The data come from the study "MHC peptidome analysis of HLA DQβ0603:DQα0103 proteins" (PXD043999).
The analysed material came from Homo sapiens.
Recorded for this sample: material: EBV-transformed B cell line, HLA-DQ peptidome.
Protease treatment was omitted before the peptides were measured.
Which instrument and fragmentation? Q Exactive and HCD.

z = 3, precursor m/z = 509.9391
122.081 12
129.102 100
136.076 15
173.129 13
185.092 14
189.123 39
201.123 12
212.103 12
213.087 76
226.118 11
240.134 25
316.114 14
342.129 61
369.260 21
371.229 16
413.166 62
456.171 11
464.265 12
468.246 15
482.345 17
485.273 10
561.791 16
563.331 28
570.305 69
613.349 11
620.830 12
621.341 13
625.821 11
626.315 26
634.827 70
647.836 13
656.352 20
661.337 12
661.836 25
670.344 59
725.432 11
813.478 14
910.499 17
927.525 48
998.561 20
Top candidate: KELNKSINPDEAVA - 99%
Modified residues: none
Elemental formula: C65H110N18O24
Monoisotopic mass: 1526.7940 Da
Precursor mass error: +0.9 ppm
Bonds covered: 7 of 13
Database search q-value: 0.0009
Neutral mass: 1526.795 Da
Fragment ions: 189.123 is y2 | 371.229 is b3 | 485.273 is b4 | 813.478 is b7 | 927.525 is b8 | 464.265 is b8++ | 570.305 is b10++ | 634.827 is b11++ | 670.344 is b12++ | 240.134 is b2-H2O | 468.246 is b4-NH3 | 910.499 is b8-NH3 | 561.791 is b10-NH3++ | 625.821 is b11-H2O++ | 626.315 is b11-NH3++ | 661.337 is b12-H2O++ | 661.836 is b12-NH3++ | 173.129 is SI-CO internal | 185.092 is PD-CO internal | 201.123 is SI internal | 212.103 is NP internal | 213.087 is PD internal | 316.114 is DEA internal | 342.129 is PDE internal | 413.166 is PDEA internal | 456.171 is NPDE internal